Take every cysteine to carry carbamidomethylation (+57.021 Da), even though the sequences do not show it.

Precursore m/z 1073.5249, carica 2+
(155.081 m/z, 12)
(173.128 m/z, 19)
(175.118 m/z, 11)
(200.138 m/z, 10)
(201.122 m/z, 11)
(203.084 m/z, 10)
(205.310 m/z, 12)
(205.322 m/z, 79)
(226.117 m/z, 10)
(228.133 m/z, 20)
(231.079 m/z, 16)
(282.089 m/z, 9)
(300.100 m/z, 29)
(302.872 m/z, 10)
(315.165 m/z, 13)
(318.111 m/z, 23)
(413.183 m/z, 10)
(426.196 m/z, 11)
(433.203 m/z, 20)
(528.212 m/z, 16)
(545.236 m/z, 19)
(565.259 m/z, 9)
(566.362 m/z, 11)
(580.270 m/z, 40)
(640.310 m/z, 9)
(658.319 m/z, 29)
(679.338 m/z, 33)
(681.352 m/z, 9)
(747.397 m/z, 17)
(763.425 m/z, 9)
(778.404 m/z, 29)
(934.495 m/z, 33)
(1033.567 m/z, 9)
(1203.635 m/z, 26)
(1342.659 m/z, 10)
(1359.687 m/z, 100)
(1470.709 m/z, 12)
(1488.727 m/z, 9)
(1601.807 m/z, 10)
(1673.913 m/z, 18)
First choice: (ac)-GMSLNLEPDNVGVVVFGNDK, probability 75%
Assignments: 433.203 = y4, 580.270 = y5, 679.338 = y6, 778.404 = y7, 934.495 = y9, 1033.567 = y10, 1359.687 = y13, 1488.727 = y14, 1601.807 = y15, 231.079 = b2, 318.111 = b3, 545.236 = b5, 658.319 = b6, 1342.659 = y13-NH3, 1470.709 = y14-H2O, 300.100 = b3-H2O, 413.183 = b4-H2O, 528.212 = b5-NH3, 640.310 = b6-H2O, 203.084 = a2, 173.128 = SL-CO internal, 200.138 = LN-CO internal, 201.122 = SL internal, 228.133 = LN internal, 315.165 = SLN internal, 426.196 = PDNV internal

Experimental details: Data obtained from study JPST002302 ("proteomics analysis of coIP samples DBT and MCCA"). The sample analysed here came from Mus musculus. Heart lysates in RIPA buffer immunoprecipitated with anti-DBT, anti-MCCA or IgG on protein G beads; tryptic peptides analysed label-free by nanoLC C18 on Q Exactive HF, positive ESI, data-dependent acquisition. Sample details: genotype: wild type; treatment: anti-DBT antibody pull-down. Enzyme: trypsin. The experiment used HCD for fragmentation.